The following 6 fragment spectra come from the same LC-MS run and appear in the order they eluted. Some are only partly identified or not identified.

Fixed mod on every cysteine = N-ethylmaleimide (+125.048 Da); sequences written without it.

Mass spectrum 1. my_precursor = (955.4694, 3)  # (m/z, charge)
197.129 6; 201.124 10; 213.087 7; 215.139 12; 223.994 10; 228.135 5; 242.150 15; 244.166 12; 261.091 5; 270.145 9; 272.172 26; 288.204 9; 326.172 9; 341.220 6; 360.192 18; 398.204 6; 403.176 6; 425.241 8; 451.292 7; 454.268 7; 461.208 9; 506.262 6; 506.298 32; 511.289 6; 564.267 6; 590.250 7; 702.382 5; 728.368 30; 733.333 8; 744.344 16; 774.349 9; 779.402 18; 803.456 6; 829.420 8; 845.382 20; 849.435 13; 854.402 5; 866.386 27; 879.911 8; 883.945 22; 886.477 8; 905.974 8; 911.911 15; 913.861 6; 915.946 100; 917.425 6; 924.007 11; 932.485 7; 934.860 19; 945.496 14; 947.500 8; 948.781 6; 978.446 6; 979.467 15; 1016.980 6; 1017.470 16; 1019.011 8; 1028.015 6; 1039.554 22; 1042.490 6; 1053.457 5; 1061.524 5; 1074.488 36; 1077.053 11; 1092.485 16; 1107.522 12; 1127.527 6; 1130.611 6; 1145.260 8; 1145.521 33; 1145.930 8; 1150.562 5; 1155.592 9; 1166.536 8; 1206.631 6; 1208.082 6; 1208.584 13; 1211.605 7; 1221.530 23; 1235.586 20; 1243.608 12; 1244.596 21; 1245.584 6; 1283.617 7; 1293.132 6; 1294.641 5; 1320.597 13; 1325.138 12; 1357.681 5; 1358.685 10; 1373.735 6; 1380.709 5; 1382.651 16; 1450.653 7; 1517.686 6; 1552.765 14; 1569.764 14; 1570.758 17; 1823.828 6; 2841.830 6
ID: LTYADM[+15.9949]VQDIKPDIVAGTAACEEIR isolated at M+1 (confidence 0.99)
Modified residues: oxidation on M6
Formula: C123H199N31O43S2
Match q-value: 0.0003
Precursor neutral mass: 2863.386 Da (M+1 peak)
Fragment assignments:
- b2-H2O, 197.129
- b2, 215.139
- int. VAG, 228.135
- y2, 288.204
- int. PDI, 326.172
- int. IVAG, 341.220
- b3-H2O, 360.192
- int. PDIV, 425.241
- int. DIKP, 454.268
- b5, 564.267
- y5, 774.349
- y6, 845.382
- y15 2+, 849.435
- y16 2+, 905.974
- y8, 1017.470
- y18-NH3 2+, 1019.011
- b9, 1053.457
- y9, 1074.488
- y19 2+, 1077.053
- y10-H2O, 1127.527
- y10, 1145.521
- y20 2+, 1150.562
- b10, 1166.536
- y21 2+, 1208.082
- y21 2+ iso1, 1208.584
- y22-CH4SO 2+, 1211.605
- y22 2+, 1243.608
- y11, 1244.596
- y23-CH4SO 2+, 1293.132
- b11, 1294.641
- y23 2+, 1325.138
- y12, 1357.681
- y12 iso1, 1358.685
- y14, 1569.764
- y14 iso1, 1570.758

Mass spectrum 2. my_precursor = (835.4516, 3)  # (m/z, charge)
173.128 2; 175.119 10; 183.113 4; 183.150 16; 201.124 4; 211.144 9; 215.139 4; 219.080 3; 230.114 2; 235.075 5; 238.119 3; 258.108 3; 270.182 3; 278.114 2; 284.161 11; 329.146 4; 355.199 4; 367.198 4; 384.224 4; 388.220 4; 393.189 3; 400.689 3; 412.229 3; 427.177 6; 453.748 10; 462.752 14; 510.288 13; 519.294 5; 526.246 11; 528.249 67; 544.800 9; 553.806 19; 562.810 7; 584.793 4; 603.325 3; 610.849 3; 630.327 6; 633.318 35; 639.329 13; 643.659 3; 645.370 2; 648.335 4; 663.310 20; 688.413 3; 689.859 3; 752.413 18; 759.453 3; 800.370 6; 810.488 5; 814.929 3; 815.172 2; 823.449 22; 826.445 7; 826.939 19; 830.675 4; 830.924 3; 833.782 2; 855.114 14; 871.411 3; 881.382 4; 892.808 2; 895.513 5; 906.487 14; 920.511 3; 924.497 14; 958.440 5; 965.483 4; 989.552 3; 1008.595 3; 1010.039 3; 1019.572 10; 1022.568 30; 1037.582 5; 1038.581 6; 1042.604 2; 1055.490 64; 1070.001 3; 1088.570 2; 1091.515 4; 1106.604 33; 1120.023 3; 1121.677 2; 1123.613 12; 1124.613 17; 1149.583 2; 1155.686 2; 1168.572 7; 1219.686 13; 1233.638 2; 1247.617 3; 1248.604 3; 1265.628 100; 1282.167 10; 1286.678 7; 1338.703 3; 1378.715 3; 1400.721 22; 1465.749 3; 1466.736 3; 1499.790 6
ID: M[+15.9949]AAHVLLATLSIPLPSAHPEFDR isolated at M+2 (confidence 0.90)
Modified residues: oxidation on M1
Formula: C113H180N30O32S
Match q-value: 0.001
From protein: Eukaryotic translation initiation factor 3 subunit A (eIF3a, Q9VN25)
Taxon: Drosophila melanogaster
Precursor neutral mass: 2503.333 Da (M+2 peak)
Fragment assignments:
- int. LS-CO, 173.128
- y1, 175.119
- int. LS-H2O, 183.113
- int. IP-CO, 183.150
- int. LS, 201.124
- int. IP, 211.144
- int. TL, 215.139
- b2, 219.080
- int. PSAH, 393.189
- y6 2+, 400.689
- b8 2+, 412.229
- b4, 427.177
- b9-H2O 2+, 453.748
- b9 2+, 462.752
- b10-H2O 2+, 510.288
- b10 2+, 519.294
- b5, 526.246
- y9 2+, 528.249
- b11-H2O 2+, 553.806
- b11 2+, 562.810
- y10 2+, 584.793
- int. PLPSAH, 603.325
- y11 2+, 633.318
- b6, 639.329
- y5, 663.310
- b7-CH4SO, 688.413
- y12 2+, 689.859
- b7, 752.413
- b8-CH4SO, 759.453
- y6, 800.370
- b8, 823.449
- y7, 871.411
- b9-H2O, 906.487
- b18 2+, 920.511
- b9, 924.497
- y8, 958.440
- b10-H2O, 1019.572
- b10, 1037.582
- y19 2+, 1038.581
- y9, 1055.490
- b11-H2O, 1106.604
- b11, 1124.613
- y10, 1168.572
- b12-H2O, 1219.686
- y11-H2O, 1247.617
- y11-NH3, 1248.604
- y11, 1265.628
- y12, 1378.715
- y13, 1465.749

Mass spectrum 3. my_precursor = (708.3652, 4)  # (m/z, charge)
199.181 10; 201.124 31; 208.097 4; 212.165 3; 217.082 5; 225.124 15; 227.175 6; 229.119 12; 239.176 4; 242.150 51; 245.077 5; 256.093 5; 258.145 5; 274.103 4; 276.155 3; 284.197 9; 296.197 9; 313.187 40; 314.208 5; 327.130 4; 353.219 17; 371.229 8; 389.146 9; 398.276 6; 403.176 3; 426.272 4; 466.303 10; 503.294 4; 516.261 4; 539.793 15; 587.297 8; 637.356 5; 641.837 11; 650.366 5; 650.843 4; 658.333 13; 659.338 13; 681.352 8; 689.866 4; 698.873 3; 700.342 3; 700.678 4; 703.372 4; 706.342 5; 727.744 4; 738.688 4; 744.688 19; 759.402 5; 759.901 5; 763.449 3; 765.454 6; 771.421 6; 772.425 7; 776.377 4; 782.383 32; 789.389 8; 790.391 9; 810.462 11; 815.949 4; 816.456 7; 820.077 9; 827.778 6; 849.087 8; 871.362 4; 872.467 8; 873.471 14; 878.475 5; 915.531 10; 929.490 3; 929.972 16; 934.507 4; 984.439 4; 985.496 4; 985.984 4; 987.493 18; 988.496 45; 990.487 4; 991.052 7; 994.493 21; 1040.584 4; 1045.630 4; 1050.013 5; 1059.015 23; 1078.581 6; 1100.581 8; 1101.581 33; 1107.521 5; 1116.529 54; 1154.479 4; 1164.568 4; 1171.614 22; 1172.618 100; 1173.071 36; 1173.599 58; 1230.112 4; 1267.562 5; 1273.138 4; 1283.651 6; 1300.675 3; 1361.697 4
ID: GIISILDEECLRPGEPTDKTFLEK isolated at M+2 (confidence 0.99)
Modified residues: only the fixed ones
Formula: C125H202N30O42S
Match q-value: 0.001
Precursor neutral mass: 2829.432 Da (M+2 peak)
Fragment assignments:
- y2-H2O, 258.145
- y2, 276.155
- b3, 284.197
- int. IIS-H2O, 296.197
- int. IIS, 314.208
- b4-H2O, 353.219
- b4, 371.229
- b5-H2O, 466.303
- y9 2+, 539.793
- y5, 637.356
- y12 2+, 681.352
- y17 3+, 706.342
- y18 3+, 744.688
- y13 2+, 759.402
- y13 2+ iso1, 759.901
- y6, 765.454
- y19 3+, 782.383
- y14 2+, 815.949
- y14 2+ iso1, 816.456
- y20 3+, 820.077
- y21 3+, 849.087
- y15 2+, 929.972
- y16-H2O 2+, 985.496
- y16-NH3 2+, 985.984
- y16 2+, 994.493
- y17-H2O 2+, 1050.013
- y17 2+, 1059.015
- y9, 1078.581
- y18-H2O 2+, 1107.521
- y18 2+, 1116.529
- y19-NH3 2+, 1164.568
- y19 2+, 1173.071
- y21 2+, 1273.138
- y12, 1361.697

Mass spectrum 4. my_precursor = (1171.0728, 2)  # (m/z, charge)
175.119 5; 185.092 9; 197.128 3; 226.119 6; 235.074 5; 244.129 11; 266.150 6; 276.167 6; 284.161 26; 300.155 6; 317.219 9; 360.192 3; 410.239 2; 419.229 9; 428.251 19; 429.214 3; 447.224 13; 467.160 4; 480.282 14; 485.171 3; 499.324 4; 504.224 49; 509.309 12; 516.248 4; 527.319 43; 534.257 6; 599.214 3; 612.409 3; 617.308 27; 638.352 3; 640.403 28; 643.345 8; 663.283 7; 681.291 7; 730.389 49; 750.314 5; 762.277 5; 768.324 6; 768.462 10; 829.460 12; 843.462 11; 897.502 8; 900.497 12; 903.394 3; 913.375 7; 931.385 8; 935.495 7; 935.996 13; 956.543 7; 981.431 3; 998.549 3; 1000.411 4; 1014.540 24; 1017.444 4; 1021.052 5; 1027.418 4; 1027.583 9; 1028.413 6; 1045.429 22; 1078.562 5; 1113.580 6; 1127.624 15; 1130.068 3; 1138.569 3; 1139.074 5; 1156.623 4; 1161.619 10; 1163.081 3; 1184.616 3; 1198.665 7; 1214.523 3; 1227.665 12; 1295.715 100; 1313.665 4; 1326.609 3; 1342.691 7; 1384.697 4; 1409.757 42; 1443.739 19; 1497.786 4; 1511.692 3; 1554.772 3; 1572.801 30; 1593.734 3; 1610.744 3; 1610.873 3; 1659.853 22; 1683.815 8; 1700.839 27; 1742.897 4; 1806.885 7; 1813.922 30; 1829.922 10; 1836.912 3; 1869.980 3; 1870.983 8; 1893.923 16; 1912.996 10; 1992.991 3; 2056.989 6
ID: SPVYSM[+15.9949]SYNPALNAVLICTR isolated at M+1 (confidence 0.99)
Modified residues: oxidation on M6
Formula: C103H162N26O32S2
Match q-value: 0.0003
From protein: Coatomer subunit alpha (alphaCOP, O77285)
Taxon: Drosophila melanogaster
Precursor neutral mass: 2340.131 Da (M+1 peak)
Fragment assignments:
- y1, 175.119
- b2, 185.092
- int. PV, 197.128
- int. SM[+15.9949], 235.074
- b3-H2O, 266.150
- y2, 276.167
- b3, 284.161
- int. PVY, 360.192
- a4, 419.229
- b4-H2O, 429.214
- b4, 447.224
- int. YSM[+15.9949]S, 485.171
- y3, 504.224
- b5-H2O, 516.248
- b5, 534.257
- y4, 617.308
- b6-H2O, 663.283
- b6, 681.291
- y5, 730.389
- b7-H2O, 750.314
- b7, 768.324
- y6, 829.460
- y7, 900.497
- a8, 903.394
- b8-H2O, 913.375
- b8, 931.385
- b9-CH4SO, 981.431
- y8, 1014.540
- b9-H2O, 1027.418
- b9-H2O iso1, 1028.413
- b9, 1045.429
- y9, 1127.624
- precursor-CH4SO 2+, 1138.569
- precursor-CH4SO 2+ iso1, 1139.074
- y10, 1198.665
- y11, 1295.715
- b12, 1326.609
- y12, 1409.757
- b14, 1511.692
- b15-NH3, 1593.734
- b15, 1610.744
- y14, 1659.853
- y15-CH4SO, 1742.897
- y15, 1806.885
- y16-CH4SO, 1829.922
- b17, 1836.912
- y16, 1893.923
- y17-CH4SO, 1992.991
- y17, 2056.989

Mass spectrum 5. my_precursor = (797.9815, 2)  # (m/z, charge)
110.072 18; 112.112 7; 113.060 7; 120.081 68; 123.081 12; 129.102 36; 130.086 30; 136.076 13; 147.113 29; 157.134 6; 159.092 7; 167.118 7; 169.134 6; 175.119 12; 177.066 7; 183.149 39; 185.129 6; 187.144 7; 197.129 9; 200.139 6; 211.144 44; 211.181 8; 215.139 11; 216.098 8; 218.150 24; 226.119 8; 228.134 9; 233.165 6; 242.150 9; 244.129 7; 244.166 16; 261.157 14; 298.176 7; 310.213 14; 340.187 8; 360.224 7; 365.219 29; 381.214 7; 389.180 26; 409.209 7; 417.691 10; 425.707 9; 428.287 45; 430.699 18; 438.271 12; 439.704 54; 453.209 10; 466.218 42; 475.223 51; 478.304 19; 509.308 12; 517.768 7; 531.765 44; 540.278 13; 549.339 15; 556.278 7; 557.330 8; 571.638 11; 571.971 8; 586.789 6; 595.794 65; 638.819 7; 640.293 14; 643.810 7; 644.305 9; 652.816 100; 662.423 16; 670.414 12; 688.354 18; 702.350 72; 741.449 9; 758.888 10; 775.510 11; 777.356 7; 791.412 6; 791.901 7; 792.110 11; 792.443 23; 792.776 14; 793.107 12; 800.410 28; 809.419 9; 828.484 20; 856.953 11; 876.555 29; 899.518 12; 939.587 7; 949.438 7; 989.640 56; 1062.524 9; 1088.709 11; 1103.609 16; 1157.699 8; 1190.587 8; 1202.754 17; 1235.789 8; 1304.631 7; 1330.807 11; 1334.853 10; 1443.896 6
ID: [+26.0157]-LAVQAFADALLVIPK (confidence 0.70)
Precursor neutral mass: 1593.948 Da
Fragment assignments:
- a1, 112.112
- imm F, 120.081
- y1-H2O, 129.102
- y1-NH3, 130.086
- y1, 147.113
- a2, 183.149
- b2, 211.144
- y2, 244.166
- b3, 310.213
- b4, 438.271
- b5, 509.308
- y9, 939.587
- y11, 1157.699

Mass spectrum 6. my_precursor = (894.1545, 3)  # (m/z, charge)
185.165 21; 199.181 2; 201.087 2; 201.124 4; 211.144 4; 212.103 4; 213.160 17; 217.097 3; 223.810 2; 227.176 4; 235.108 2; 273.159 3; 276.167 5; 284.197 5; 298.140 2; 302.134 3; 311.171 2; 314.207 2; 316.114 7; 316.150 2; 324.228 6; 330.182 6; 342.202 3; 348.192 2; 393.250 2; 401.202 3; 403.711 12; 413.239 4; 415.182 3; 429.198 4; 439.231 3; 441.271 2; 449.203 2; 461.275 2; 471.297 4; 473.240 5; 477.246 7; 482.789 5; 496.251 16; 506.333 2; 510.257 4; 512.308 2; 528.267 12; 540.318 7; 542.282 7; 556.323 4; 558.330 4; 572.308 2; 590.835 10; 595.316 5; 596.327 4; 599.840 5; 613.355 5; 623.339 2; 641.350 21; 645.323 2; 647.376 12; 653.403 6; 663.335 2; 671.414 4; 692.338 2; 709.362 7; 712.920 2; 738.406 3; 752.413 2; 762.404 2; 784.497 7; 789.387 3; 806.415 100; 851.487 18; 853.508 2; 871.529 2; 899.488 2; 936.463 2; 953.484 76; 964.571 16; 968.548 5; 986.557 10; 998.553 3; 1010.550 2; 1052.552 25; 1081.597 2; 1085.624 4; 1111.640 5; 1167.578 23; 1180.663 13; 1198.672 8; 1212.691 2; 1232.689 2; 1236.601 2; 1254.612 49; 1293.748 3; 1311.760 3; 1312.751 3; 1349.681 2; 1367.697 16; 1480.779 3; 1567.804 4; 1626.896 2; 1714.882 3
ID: LVAEDIPLLFSLLSDVFPNVGYTR isolated at M+2 (confidence 0.99)
Modified residues: none
Formula: C126H196N28O36
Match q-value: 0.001
From protein: Dynein heavy chain, cytoplasmic (Dhc64C, P37276)
Taxon: Drosophila melanogaster
Precursor neutral mass: 2679.442 Da (M+2 peak)
Fragment assignments:
- a2, 185.165
- int. LL-CO, 199.181
- int. AE, 201.087
- int. SL, 201.124
- int. IP, 211.144
- int. PN, 212.103
- b2, 213.160
- int. FS-H2O, 217.097
- int. LL, 227.176
- int. FS, 235.108
- y2, 276.167
- b3, 284.197
- int. LSD-H2O, 298.140
- int. SDV, 302.134
- int. PNV, 311.171
- int. SLL, 314.207
- int. AED, 316.114
- int. LSD, 316.150
- int. IPL, 324.228
- int. LFS-H2O, 330.182
- int. LFS, 348.192
- y7 2+, 403.711
- b4, 413.239
- int. VAED, 415.182
- int. AEDI, 429.198
- y3, 439.231
- int. SDVF, 449.203
- int. LLFS, 461.275
- int. PLLF, 471.297
- y8 2+, 477.246
- y4, 496.251
- b5-H2O, 510.257
- b5, 528.267
- int. PLLFS, 558.330
- y5, 595.316
- a6, 613.355
- b6-H2O, 623.339
- b6, 641.350
- int. PLLFSL, 671.414
- y6-NH3, 692.338
- y6, 709.362
- b7, 738.406
- y7-NH3, 789.387
- y7, 806.415
- b8, 851.487
- y8-NH3, 936.463
- y8, 953.484
- b9, 964.571
- y18-H2O 2+, 1010.550
- y9, 1052.552
- b10, 1111.640
- y10, 1167.578
- b11-H2O, 1180.663
- b11, 1198.672
- y11-H2O, 1236.601
- y11, 1254.612
- b12-H2O, 1293.748
- b12, 1311.760
- y12-H2O, 1349.681
- y12, 1367.697
- y13, 1480.779
- y14, 1567.804
- b15, 1626.896
- y15, 1714.882

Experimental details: Source species: Drosophila melanogaster. Sample details: strain: S2R+; material: cells; genotype: control knockdown (lacZ dsRNA). For digestion, trypsin was used. The mass spectrometer used was Q Exactive Plus, with HCD as the fragmentation method.